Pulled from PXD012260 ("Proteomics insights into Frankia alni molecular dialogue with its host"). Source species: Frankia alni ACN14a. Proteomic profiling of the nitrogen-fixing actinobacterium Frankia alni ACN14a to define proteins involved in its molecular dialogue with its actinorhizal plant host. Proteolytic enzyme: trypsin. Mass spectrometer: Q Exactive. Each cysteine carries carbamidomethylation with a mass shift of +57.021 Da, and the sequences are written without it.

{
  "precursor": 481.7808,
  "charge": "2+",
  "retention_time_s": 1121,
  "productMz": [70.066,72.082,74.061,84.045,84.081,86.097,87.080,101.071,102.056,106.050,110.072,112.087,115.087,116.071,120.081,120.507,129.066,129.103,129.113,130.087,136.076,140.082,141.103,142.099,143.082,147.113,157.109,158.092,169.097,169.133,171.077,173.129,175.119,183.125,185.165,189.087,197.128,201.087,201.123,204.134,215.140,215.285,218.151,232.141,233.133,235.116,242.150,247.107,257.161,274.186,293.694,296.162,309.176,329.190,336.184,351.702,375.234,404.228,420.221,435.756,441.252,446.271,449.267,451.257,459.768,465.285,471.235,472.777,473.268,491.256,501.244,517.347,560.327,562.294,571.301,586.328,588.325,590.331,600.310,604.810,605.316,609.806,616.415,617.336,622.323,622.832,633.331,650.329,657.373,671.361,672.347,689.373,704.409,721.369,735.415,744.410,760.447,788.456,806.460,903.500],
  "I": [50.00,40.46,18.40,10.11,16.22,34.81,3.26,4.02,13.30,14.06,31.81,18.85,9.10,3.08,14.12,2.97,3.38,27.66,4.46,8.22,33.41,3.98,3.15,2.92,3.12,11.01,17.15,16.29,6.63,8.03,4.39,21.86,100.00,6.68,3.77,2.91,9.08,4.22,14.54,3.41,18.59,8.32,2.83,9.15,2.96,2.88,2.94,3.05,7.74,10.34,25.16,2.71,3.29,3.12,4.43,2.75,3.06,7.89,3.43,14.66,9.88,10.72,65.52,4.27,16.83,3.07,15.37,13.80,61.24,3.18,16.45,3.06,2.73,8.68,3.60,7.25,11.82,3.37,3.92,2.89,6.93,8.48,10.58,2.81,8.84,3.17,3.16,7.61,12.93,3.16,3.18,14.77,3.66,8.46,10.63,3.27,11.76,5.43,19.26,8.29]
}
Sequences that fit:
#1 RAAAAFTVR: 99%
Formula: C42H71N15O11 | Bond coverage: 6 of 8 | From protein: DUF1015 domain-containing protein (FRAAL5189, Q0RFB7) | Position in protein: 273-281 | Species: Frankia alni | Neutral mass: 961.547 Da | Order not shown by the fragments: none
Ions assigned: imm(V) at 72.08; imm(T) at 74.06; imm(R-NH3) at 112.09; imm(F) at 120.08; a1+ at 129.11; y1-H2O+ at 157.11; y1-NH3+ at 158.09; y1+ at 175.12; y2-NH3+ at 257.16; y2+ at 274.19; b7-H2O++ at 336.18; y3+ at 375.23; b5+ at 441.25; prec-H2O++ at 472.78; prec-NH3++ at 473.27; a6+ at 560.33; b6-NH3+ at 571.30; b6+ at 588.33; b7-H2O+ at 671.36; b7-NH3+ at 672.35; b7+ at 689.37; y7+ at 735.42; a8+ at 760.45; b8+ at 788.46; y8+ at 806.46